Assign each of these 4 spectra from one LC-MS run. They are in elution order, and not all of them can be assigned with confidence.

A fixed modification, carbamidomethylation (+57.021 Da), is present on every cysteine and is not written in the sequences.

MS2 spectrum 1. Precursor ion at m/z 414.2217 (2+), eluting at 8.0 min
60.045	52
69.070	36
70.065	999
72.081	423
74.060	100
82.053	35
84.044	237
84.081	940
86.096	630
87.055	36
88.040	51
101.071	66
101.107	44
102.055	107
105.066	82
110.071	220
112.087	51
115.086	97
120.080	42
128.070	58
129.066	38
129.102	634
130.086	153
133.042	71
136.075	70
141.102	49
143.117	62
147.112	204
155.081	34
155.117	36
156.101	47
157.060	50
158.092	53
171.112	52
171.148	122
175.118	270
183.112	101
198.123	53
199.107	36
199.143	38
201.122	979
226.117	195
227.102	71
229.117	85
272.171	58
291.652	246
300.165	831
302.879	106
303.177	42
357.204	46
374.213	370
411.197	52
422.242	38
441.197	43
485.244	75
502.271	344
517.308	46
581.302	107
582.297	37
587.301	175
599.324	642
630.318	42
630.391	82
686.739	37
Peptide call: QPVEAGAR, probability 75%
Fragment matches: 70.065 immonium P, 72.081 immonium V, 84.044 immonium E-H2O, 101.071 a1, 102.055 immonium E, 112.087 immonium R-NH3, 158.092 y1-NH3, 175.118 y1, 198.123 a2, 226.117 b2, 303.177 y3, 374.213 y4, 485.244 y5-H2O

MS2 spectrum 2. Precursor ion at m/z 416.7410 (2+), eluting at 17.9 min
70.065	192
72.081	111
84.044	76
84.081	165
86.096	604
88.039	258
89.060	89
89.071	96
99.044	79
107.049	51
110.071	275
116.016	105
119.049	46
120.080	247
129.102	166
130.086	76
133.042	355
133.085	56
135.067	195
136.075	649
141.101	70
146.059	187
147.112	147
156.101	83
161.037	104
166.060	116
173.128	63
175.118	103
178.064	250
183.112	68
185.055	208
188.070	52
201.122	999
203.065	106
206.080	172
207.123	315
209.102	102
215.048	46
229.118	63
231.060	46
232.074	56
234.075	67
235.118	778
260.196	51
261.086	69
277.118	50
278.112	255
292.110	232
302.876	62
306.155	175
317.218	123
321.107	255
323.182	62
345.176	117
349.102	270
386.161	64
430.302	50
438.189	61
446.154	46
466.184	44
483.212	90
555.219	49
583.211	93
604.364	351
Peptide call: DISSIGLK, probability 80%
Fragment matches: 84.081 immonium K-NH3, 86.096 immonium L/I, 88.039 a1, 129.102 y1-H2O, 130.086 y1-NH3, 147.112 y1, 201.122 a2, 229.118 b2, 260.196 y2, 317.218 y3, 345.176 int(SSIG), 430.302 y4, 604.364 y6

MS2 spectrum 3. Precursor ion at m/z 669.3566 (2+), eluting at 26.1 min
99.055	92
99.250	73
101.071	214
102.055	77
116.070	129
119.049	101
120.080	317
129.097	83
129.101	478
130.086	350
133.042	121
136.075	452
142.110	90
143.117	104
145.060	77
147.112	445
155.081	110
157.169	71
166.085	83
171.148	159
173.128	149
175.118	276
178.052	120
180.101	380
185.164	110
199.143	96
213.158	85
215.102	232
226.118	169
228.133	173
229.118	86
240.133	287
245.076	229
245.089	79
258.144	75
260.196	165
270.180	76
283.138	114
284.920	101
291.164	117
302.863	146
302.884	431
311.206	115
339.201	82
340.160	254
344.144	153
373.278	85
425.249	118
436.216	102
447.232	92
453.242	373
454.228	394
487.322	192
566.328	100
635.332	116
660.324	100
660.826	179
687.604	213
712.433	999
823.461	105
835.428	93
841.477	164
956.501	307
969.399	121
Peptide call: unidentified

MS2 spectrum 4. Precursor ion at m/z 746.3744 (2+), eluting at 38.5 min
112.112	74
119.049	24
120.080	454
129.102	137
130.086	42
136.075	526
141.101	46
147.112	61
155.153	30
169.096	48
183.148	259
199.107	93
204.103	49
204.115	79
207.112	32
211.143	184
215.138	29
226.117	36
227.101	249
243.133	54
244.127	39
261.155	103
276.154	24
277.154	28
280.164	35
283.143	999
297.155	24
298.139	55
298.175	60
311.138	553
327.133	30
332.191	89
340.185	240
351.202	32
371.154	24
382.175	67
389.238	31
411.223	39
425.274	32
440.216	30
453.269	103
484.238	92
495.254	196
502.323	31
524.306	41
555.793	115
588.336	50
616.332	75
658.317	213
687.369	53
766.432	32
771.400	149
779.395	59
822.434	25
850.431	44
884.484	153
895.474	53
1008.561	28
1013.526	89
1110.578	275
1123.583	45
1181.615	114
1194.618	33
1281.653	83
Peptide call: no confident match

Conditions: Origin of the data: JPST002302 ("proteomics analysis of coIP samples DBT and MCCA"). The sample is from Mus musculus. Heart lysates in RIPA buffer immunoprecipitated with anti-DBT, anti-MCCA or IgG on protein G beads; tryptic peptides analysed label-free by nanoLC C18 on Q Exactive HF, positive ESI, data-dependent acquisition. Experimental condition: genotype: wild type; treatment: anti-DBT antibody pull-down. Digestion: trypsin. Tandem mass spectra were obtained by HCD.